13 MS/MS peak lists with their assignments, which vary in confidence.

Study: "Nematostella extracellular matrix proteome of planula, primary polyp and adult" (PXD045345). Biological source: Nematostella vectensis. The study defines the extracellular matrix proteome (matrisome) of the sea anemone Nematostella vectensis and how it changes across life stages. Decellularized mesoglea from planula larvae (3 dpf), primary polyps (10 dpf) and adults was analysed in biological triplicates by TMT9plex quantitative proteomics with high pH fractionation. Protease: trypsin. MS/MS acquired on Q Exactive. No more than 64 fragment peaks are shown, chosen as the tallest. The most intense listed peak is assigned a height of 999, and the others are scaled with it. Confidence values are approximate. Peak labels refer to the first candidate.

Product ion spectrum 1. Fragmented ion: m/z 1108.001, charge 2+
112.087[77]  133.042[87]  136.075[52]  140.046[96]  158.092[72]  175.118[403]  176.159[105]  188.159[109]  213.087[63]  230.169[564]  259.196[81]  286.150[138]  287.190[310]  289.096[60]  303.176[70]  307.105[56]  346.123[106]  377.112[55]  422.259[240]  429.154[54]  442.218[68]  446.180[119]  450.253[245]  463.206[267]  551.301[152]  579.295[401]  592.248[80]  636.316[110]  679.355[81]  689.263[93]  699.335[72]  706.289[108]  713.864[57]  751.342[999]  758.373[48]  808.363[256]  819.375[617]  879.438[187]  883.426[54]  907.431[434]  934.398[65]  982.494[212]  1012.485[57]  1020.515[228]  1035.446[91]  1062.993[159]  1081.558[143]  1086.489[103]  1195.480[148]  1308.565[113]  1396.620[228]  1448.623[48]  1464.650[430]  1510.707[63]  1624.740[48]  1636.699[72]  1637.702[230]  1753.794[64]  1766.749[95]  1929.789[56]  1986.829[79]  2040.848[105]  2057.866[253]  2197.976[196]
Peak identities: y1+ +R 175.118; y2+ +Q 303.176; y3+ +C[+57.0215] 463.206; y4+ +E 592.248; y5+ +N 706.289; y6+ +I 819.375; y7+ +D 934.398; y8+ +T 1035.446; y9+ +C[+57.0215] 1195.480; y10+ +I 1308.565; y12+ +GV 1464.650; y14+ +GD 1636.699; b1+ +[+229.1629]-G 287.190; b2+ +Y 450.253; b3+ +E 579.295; b4+ +G 636.316; b5+ +D 751.342; b6+ +G 808.363; b7+ +V 907.431; b8+ +I 1020.515; b11+ +C[+57.0215]TD 1396.620; y1-NH3+ 158.092; y2-NH3+ 286.150; y3-NH3+ 446.180; y5-NH3+ 689.263; a1+ 259.196; a2+ 422.259; a3+ 551.301; a7+ 879.438; int C[+57.0215]Q 289.096; int C[+57.0215]TD 377.112; imm(R-NH3) 112.087; imm(C(cam)) 133.042; imm(Y) 136.075; tag ion 230.169
Candidate sequences:
1. [+229.1629]-GYEGDGVIC[+57.0215]TDINEC[+57.0215]QR - firm, 99%
Molecular formula: C87[13C]4H144N25[15N]O34S2
Intensity explained: 73%
From protein: Uncharacterized protein (NEMVEDRAFT_v1g238064, A7RGF1)
Species: Nematostella vectensis

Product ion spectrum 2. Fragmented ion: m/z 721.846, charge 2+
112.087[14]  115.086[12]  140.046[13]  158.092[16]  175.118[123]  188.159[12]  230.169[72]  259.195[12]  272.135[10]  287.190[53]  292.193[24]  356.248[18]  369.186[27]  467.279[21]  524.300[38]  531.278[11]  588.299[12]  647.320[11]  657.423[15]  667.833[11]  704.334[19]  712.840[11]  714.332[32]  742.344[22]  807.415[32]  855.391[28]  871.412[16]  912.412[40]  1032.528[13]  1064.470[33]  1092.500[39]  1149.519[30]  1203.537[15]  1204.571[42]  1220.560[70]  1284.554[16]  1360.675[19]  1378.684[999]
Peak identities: y1+ +R 175.118; y7+ 742.344; y8+ +P[+15.9949] 855.391; y9+ +G 912.412; b1+ +[+229.1629]-G 287.190; b3+ +PM[+15.9949] 531.278; b4+ +G 588.299; b7+ +P[+15.9949]P[+15.9949]G 871.412; y1-NH3+ 158.092; y2-H2O+ 272.135; y11-CH4SO+ 1092.500; b3-CH4SO+ 467.279; b4-CH4SO+ 524.300; b7-CH4SO+ 807.415; b9-CH4SO+ 1032.528; b11-CH4SO+ 1204.571; a1+ 259.195; a2+ 356.248; parent-H2O++ 712.840; imm(R-NH3) 112.087; tag ion 230.169
Candidate sequences:
1. [+229.1629]-GPM[+15.9949]GP[+15.9949]P[+15.9949]GPQGDR - tentative, 60%
2. [+229.1629]-GP[+15.9949]MGP[+15.9949]P[+15.9949]GPQGDR - speculative, 15%

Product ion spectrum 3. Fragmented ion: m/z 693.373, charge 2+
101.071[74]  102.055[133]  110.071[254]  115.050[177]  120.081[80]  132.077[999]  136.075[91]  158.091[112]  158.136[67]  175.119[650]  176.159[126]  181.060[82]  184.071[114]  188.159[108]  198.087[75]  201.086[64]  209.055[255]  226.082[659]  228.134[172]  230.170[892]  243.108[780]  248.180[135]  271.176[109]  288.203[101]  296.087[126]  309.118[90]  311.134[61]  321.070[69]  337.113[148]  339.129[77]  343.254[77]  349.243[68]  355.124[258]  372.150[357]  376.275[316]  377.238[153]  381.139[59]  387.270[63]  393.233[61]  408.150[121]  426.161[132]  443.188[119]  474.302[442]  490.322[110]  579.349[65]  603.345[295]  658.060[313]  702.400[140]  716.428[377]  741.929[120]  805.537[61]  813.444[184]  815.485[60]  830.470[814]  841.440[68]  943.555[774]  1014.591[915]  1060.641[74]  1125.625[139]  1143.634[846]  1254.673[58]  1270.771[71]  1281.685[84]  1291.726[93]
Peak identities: y1+ +R 175.119; y2+ +L 288.203; y3+ +V 387.270; y4+ +S 474.302; y5+ +E 603.345; y6+ +L 716.428; y7+ +N 830.470; y8+ +L 943.555; y9+ +A 1014.591; y10+ +E 1143.634; b2+ +NQ 243.108; b3+ +E 372.150; b4+ +A 443.188; y1-NH3+ 158.091; y2-NH3+ 271.176; y7-NH3+ 813.444; y10-H2O+ 1125.625; y11-NH3+ 1254.673; b2-NH3+ 226.082; b3-NH3+ 355.124; b4-NH3+ 426.161; int EA 201.086; int LN 228.134; imm(Q) 101.071; imm(E) 102.055
Candidate sequences:
1. NQEALNLESVLR - firm, 99%
Molecular formula: C58H100N18O21
Intensity explained: 58%
From protein: Lamin (NEMVEDRAFT_v1g170348, A7SGD1)
Species: Nematostella vectensis

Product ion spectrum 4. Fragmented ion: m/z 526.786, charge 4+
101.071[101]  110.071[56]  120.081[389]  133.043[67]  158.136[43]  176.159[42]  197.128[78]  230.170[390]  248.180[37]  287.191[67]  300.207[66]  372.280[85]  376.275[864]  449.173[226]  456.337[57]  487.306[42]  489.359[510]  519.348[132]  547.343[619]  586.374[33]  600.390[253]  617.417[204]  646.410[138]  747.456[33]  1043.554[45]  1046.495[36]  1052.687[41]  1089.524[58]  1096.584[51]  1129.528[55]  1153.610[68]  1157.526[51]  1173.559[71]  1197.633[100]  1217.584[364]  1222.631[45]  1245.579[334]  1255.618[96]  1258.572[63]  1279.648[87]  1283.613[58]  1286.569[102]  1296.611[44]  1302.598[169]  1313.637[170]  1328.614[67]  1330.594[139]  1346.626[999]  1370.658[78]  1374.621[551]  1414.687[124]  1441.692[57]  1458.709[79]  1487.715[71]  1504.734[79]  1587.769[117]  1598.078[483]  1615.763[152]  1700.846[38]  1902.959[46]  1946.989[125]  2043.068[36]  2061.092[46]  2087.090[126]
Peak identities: y1+ +K[+229.1629] 376.275; y2+ +I 489.359; y3+ +Q 617.417; y7+ 1096.584; y8+ +T 1197.633; y10+ +TC[+57.0215] 1458.709; b1+ +[+229.1629]-G 287.191; b3+ +LF 547.343; b4+ +V 646.410; b5+ +T 747.456; b10+ 1374.621; b11+ +I 1487.715; b12+ +Q 1615.763; y3-NH3+ 600.390; y10-NH3+ 1441.692; a2+ 372.280; a3+ 519.348; a10+ 1346.626; a12+ 1587.769; imm(Q) 101.071; imm(F) 120.081; imm(C(cam)) 133.043; tag ion 230.170
Candidate sequences:
1. [+229.1629]-GLFVTC[+57.0215]TAQEIQIK[+229.1629], carrying a calcium ion in place of two protons (+37.947 Da) at an undetermined site - good, 90%
From protein: ZP domain-containing protein (NEMVEDRAFT_v1g204835, A7S0C8)
Species: Nematostella vectensis

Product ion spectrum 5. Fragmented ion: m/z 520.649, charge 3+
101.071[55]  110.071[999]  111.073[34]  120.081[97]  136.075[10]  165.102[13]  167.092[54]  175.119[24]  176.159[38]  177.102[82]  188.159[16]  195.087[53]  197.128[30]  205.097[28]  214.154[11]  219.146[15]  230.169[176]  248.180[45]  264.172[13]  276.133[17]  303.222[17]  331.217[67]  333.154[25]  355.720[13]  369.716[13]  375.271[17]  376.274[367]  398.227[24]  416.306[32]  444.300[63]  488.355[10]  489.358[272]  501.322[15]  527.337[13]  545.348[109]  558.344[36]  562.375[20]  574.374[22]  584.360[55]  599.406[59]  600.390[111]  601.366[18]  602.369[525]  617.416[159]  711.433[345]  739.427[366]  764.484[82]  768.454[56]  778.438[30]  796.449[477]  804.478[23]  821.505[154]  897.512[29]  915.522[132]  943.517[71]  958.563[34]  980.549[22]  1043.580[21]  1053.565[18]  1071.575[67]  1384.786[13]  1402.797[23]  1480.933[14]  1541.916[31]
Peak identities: y1+ +K[+229.1629] 376.274; y2+ +I 489.358; y3+ +Q 617.416; y4+ +F 764.484; y5+ +G 821.505; y6+ +H 958.563; b1+ +[+229.1629]-T 331.217; b2+ +I 444.300; b3+ +T 545.348; b4+ +G 602.369; b5+ +H 739.427; b6+ +G 796.449; b7+ +F 943.517; b8+ +Q 1071.575; y3-H2O+ 599.406; y3-NH3+ 600.390; y5-NH3+ 804.478; b3-H2O+ 527.337; b4-H2O+ 584.360; b6-H2O+ 778.438; b8-H2O+ 1053.565; a1+ 303.222; a2+ 416.306; a4+ 574.374; a5+ 711.433; a6+ 768.454; a7+ 915.522; a8+ 1043.580; int GH-CO 167.092; int GF-CO 177.102; int GH 195.087; int GF 205.097; int FQ 276.133; int GFQ 333.154; imm(Q) 101.071; imm(H) 110.071; imm(F) 120.081; tag ion 230.169; imm(H) isotope 111.073
Candidate sequences:
1. [+229.1629]-TITGHGFQIK[+229.1629] - firm, 99%
Molecular formula: C66[13C]8H120N16[15N]2O18
Intensity explained: 91%
From protein: Uncharacterized protein (NEMVEDRAFT_v1g214879, A7SNB0)
Species: Nematostella vectensis

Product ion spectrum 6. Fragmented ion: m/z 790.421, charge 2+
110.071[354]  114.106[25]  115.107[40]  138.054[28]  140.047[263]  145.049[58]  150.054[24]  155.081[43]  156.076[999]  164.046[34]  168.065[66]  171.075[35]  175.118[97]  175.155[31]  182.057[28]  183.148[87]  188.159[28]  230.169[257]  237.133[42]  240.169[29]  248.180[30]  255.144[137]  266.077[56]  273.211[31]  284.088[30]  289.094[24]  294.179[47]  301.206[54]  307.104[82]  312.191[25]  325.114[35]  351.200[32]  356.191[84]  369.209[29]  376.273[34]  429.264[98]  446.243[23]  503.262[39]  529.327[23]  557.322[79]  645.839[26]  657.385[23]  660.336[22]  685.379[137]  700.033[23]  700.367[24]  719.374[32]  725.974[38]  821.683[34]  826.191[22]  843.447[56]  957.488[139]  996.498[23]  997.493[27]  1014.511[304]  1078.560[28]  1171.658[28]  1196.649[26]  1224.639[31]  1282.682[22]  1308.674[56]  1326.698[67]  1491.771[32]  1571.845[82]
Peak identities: y1+ +H 156.076; y2+ +V 255.144; y3+ +T 356.191; b1+ +[+229.1629]-A 301.206; b2+ +Q 429.264; b3+ +Q 557.322; b4+ +Q 685.379; b6+ +TG 843.447; b7+ +N 957.488; b8+ +G 1014.511; b10+ +PI 1224.639; y2-H2O+ 237.133; y7-H2O+ 719.374; y10-H2O++ 503.262; b8-H2O+ 996.498; b8-NH3+ 997.493; b11-NH3+ 1308.674; a1+ 273.211; a3+ 529.327; a4+ 657.385; a10+ 1196.649; int GP 155.081; int PIT-H2O 294.179; int PIT 312.191; int GPIT 369.209; imm(H) 110.071; tag ion 230.169
Candidate sequences:
1. [+229.1629]-AQQQTGNGPITVH - firm, 99%
Molecular formula: C64[13C]4H111N20[15N]O22
Intensity explained: 66%
From protein: Protein-tyrosine-phosphatase (NEMVEDRAFT_v1g93134, A7RTS6)
Species: Nematostella vectensis

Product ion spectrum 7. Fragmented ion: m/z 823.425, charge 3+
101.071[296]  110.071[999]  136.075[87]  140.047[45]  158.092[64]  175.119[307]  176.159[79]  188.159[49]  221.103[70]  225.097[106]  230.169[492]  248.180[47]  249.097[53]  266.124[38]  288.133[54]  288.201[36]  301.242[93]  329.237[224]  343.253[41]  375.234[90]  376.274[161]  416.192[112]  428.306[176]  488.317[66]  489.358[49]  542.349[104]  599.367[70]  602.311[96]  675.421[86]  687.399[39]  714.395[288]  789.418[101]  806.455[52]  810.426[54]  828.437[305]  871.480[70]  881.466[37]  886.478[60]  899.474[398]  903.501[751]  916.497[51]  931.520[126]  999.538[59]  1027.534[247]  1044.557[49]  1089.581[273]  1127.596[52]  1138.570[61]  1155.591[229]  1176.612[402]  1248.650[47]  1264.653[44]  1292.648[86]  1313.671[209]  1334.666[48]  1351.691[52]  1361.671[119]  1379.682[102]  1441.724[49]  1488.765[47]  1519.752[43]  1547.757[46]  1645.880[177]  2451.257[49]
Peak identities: y1+ +R 175.119; y2+ +L 288.201; y3+ +S 375.234; y4+ +I 488.317; y6+ +W[+3.9949]Q 806.455; y7+ +P 903.501; y8+ +W 1089.581; y9+ +S 1176.612; y10+ +H 1313.671; y11+ +Q 1441.724; b1+ +[+229.1629]-V 329.237; b2+ +V 428.306; b3+ +N 542.349; b4+ +G 599.367; b5+ +D 714.395; b6+ +N 828.437; b7+ +A 899.474; b8+ +Q 1027.534; b9+ +Q 1155.591; b10+ +H 1292.648; b11+ +S 1379.682; y1-NH3+ 158.092; y6-NH3+ 789.418; y7-NH3+ 886.478; b6-H2O+ 810.426; b7-H2O+ 881.466; b9-NH3+ 1138.570; b11-H2O+ 1361.671; b12-H2O+ 1547.757; a1+ 301.242; a7+ 871.480; a8+ 999.538; a9+ 1127.596; a10+ 1264.653; a11+ 1351.691; int HS 225.097; int QH 266.124; int PW[+3.9949] 288.133; int PW[+3.9949]Q 416.192; imm(Q) 101.071; imm(H) 110.071; tag ion 230.169
Candidate sequences:
1. [+229.1629]-VVNGDNAQQHSWPW[+3.9949]QISLR - good, 90%
Molecular formula: C106[13C]4H167N32[15N]O32
Intensity explained: 83%
From protein: Peptidase S1 domain-containing protein (NEMVEDRAFT_v1g105779, A7S5Y0)
Species: Nematostella vectensis

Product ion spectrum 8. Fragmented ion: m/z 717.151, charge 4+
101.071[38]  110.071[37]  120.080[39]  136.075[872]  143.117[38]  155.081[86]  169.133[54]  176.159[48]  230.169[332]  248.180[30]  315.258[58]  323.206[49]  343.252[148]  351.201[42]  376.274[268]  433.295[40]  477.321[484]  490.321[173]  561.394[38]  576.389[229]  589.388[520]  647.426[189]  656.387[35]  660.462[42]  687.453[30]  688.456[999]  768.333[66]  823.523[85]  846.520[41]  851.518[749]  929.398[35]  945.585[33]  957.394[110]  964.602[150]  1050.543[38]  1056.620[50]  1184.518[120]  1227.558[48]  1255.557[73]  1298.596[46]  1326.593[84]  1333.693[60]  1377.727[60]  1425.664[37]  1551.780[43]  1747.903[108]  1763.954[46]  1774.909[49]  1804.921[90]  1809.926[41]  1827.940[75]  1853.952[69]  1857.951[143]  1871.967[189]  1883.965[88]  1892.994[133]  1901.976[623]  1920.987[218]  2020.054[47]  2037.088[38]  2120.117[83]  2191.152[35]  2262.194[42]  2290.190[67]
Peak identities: y1+ +K[+229.1629] 376.274; y2+ +T 477.321; y3+ +V 576.389; y4+ +A 647.426; y6+ +QA 846.520; y7+ +V 945.585; y11+ 1377.727; y13+ +SS 1551.780; y15+ +PV 1747.903; y16+ +G 1804.921; y17+ +P 1901.976; b1+ +[+229.1629]-I 343.252; b2+ +F 490.321; b3+ +V 589.388; b4+ +V 688.456; b5+ +Y 851.518; b6+ +I 964.602; b16+ 1920.987; b17+ +V 2020.054; b20+ +QAA 2290.190; y17-H2O+ 1883.965; a1+ 315.258; a3+ 561.394; a4+ 660.462; a5+ 823.523; a16+ 1892.994; a20+ 2262.194; int PG 155.081; int PGPV 351.201; imm(Q) 101.071; imm(F) 120.080; imm(Y) 136.075; tag ion 230.169
Candidate sequences:
1. [+229.1629]-IFVVYIPGPVSSPPAEVQAAVTK[+229.1629], carrying a calcium ion in place of two protons (+37.947 Da) at an undetermined site - good, 90%
From protein: Uncharacterized protein (NEMVEDRAFT_v1g207973, A7S7G4)
Species: Nematostella vectensis

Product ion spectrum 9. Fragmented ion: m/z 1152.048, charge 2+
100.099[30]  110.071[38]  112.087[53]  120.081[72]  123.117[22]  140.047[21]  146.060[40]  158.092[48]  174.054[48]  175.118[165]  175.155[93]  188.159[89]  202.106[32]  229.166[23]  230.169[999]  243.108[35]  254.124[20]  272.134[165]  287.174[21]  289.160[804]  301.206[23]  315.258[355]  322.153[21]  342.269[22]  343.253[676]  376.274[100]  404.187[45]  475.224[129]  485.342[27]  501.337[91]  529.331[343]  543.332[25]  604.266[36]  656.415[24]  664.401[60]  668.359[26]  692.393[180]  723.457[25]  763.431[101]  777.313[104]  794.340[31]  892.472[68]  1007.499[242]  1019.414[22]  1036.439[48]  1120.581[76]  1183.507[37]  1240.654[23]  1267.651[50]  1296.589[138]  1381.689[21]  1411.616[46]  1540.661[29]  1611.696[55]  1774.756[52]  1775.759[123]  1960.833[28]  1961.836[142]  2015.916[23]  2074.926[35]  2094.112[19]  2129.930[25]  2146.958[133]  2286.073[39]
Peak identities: y1+ +R 175.118; y2+ +N 289.160; y3+ +D 404.187; y4+ +A 475.224; y5+ +E 604.266; y6+ +W[+3.9949] 794.340; y8+ +NQ 1036.439; y9+ +F 1183.507; y10+ +L 1296.589; y11+ +D 1411.616; y12+ +E 1540.661; y13+ +A 1611.696; y14+ +Y 1774.756; y15+ +W 1960.833; b1+ +[+229.1629]-L 343.253; b2+ +W 529.331; b3+ +Y 692.393; b4+ +A 763.431; b5+ +E 892.472; b6+ +D 1007.499; b7+ +L 1120.581; b8+ +F 1267.651; b9+ +N 1381.689; y1-NH3+ 158.092; y2-NH3+ 272.134; y6-NH3+ 777.313; y8-NH3+ 1019.414; a1+ 315.258; a2+ 501.337; a3+ 664.401; int NQ 243.108; imm(R-NH3) 112.087; imm(F) 120.081; tag ion 230.169
Candidate sequences:
1. [+229.1629]-LWYAEDLFNQW[+3.9949]EADNR - good, 90%
Molecular formula: C102[13C]4H148N25[15N]O32
Intensity explained: 80%
From protein: Uncharacterized protein (NEMVEDRAFT_v1g245862, A7SKF1)
Species: Nematostella vectensis

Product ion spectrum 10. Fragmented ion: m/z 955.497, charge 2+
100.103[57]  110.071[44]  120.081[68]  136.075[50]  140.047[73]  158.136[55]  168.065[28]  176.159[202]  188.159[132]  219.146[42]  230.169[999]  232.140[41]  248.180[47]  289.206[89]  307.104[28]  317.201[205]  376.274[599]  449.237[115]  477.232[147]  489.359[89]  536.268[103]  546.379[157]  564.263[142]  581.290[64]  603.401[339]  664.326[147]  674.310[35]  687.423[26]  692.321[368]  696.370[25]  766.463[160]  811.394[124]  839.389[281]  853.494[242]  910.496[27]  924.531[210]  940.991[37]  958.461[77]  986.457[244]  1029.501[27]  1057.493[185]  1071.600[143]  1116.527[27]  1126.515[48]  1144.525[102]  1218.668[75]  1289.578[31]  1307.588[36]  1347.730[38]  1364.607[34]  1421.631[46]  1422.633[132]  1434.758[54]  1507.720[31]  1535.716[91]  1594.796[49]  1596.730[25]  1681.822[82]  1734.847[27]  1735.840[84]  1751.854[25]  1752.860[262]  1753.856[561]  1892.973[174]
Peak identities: y1+ +K[+229.1629] 376.274; y2+ +I 489.359; y3+ +G 546.379; y4+ +G 603.401; y5+ +Y 766.463; y6+ +S 853.494; y7+ +A 924.531; y8+ +F 1071.600; y9+ +F 1218.668; b1+ +[+229.1629]-S 317.201; b2+ +C[+57.0215] 477.232; b3+ +S 564.263; b4+ +Q 692.321; b5+ +F 839.389; b6+ +F 986.457; b7+ +A 1057.493; b8+ +S 1144.525; b9+ +Y 1307.588; b10+ +G 1364.607; b11+ +G 1421.631; b4-H2O+ 674.310; b8-H2O+ 1126.515; b9-H2O+ 1289.578; a1+ 289.206; a2+ 449.237; a3+ 536.268; a4+ 664.326; a5+ 811.394; a6+ 958.461; a7+ 1029.501; a8+ 1116.527; imm(F) 120.081; imm(Y) 136.075; tag ion 230.169
Candidate sequences:
1. [+229.1629]-SC[+57.0215]SQFFASYGGIK[+229.1629] - firm, 99%
Molecular formula: C81[13C]8H134N18[15N]2O24S
Intensity explained: 69%
From protein: ShKT domain-containing protein (NEMVEDRAFT_v1g198760, A7RLA1)
Species: Nematostella vectensis

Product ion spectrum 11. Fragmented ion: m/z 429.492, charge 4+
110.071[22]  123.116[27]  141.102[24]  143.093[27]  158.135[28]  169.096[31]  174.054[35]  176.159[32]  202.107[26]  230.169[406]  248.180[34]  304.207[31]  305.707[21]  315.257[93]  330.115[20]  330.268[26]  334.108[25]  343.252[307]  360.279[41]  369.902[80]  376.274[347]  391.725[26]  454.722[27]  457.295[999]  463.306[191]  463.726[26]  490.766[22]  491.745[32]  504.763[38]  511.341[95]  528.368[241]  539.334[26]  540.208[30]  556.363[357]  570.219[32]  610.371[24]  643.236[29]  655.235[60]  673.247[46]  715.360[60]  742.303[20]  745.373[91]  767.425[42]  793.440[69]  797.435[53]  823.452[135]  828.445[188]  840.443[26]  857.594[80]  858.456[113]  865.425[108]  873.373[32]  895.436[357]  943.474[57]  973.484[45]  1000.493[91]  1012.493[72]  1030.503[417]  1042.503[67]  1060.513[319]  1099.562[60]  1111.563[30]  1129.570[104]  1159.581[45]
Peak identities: y1+ +K[+229.1629] 376.274; y2+ +S 463.306; y3+ +F 610.371; y6+ +D[+37.9469]IP 973.484; y7+ +S 1060.513; y8+ +V 1159.581; b1+ +[+229.1629]-L 343.252; b2+ +N 457.295; b3+ +V 556.363; b6+ +VSD[+37.9469] 895.436; y7-H2O+ 1042.503; b3-NH3+ 539.334; a1+ 315.257; a3+ 528.368; tag ion 230.169
Candidate sequences:
1. [+229.1629]-LNVVSDIPFSK[+229.1629] + a calcium ion in place of two protons (+37.947 Da) (site open) - good, 90%
From protein: Large ribosomal subunit protein eL22 (NEMVEDRAFT_v1g124889, A7SNH4)
Species: Nematostella vectensis

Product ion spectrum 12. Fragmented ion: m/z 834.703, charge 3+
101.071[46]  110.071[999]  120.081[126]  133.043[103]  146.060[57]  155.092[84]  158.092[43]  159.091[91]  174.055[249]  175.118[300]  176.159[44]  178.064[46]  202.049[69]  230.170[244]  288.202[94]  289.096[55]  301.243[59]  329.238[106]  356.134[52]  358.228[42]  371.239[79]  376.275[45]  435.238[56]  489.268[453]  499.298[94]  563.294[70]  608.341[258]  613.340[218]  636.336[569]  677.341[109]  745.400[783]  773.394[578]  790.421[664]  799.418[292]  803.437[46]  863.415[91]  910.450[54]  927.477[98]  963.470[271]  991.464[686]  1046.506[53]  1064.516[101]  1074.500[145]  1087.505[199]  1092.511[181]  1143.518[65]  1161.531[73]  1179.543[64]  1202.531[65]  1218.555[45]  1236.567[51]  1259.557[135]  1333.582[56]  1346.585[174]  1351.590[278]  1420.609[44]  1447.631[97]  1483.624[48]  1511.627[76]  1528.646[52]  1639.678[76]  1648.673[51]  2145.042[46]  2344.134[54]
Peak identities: y1+ +R 175.118; y2+ +I 288.202; y3+ +M[+15.9949] 435.238; y4+ +Q 563.294; y5+ +N 677.341; y6+ +W 863.415; b1+ +[+229.1629]-V 329.238; b2+ +C[+57.0215] 489.268; b3+ +F 636.336; b4+ +H 773.394; b5+ +W[+31.9898] 991.464; b6+ +T 1092.511; b7+ +S 1179.543; b8+ +G 1236.567; b9+ +D 1351.590; b10+ +C[+57.0215] 1511.627; b11+ +Q 1639.678; y1-NH3+ 158.092; y3-CH4SO+ 371.239; y4-CH4SO+ 499.298; y5-CH4SO+ 613.340; y6-CH4SO+ 799.418; y7-CH4SO+ 927.477; y8-CH4SO+ 1087.505; y9-CH4SO+ 1202.531; y10-CH4SO+ 1259.557; y11-CH4SO+ 1346.585; y12-CH4SO+ 1447.631; b6-H2O+ 1074.500; b7-H2O+ 1161.531; b8-H2O+ 1218.555; b9-H2O+ 1333.582; a1+ 301.243; a3+ 608.341; a4+ 745.400; a5+ 963.470; a6+ 1064.516; a10+ 1483.624; int C[+57.0215]Q 289.096; int HW[+31.9898] 356.134; imm(Q) 101.071; imm(H) 110.071; imm(F) 120.081; imm(C(cam)) 133.043; imm(W) 159.091; tag ion 230.170
Candidate sequences:
1. [+229.1629]-VC[+57.0215]FHW[+31.9898]TSGDC[+57.0215]QWNQM[+15.9949]IR - good, 90%
Molecular formula: C104[13C]4H157N30[15N]O32S3
Intensity explained: 83%

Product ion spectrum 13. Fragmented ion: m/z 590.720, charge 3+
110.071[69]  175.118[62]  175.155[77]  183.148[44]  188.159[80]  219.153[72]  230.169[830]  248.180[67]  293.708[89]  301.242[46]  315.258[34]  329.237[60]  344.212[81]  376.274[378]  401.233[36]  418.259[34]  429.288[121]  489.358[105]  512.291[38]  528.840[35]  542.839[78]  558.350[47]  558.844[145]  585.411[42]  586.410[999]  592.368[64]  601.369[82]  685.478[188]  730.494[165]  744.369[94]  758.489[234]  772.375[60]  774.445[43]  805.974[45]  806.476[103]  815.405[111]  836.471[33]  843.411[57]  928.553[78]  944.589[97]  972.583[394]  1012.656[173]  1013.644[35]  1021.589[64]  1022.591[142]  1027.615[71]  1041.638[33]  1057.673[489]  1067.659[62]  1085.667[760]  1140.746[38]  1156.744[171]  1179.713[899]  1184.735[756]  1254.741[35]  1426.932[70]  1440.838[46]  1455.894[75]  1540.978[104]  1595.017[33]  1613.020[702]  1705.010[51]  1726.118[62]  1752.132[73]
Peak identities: y1+ +K[+229.1629] 376.274; y2+ +L 489.358; y3+ +P 586.410; y3++ 293.708; y4+ +V 685.478; y7+ +P[+15.9949]TI 1012.656; y9+ +GK[+229.1629] 1426.932; b1+ +[+229.1629]-N 344.212; b2+ +G 401.233; b3+ +K[+229.1629] 758.489; b5+ +P[+15.9949]T 972.583; b6+ +I 1085.667; b7+ +V 1184.735; b6-H2O+ 1067.659; a3+ 730.494; a5+ 944.589; a6+ 1057.673; a7+ 1156.744; tag ion 230.169
Candidate sequences:
1. [+229.1629]-NGK[+229.1629]P[+15.9949]TIVPLK[+229.1629] - fair, 75%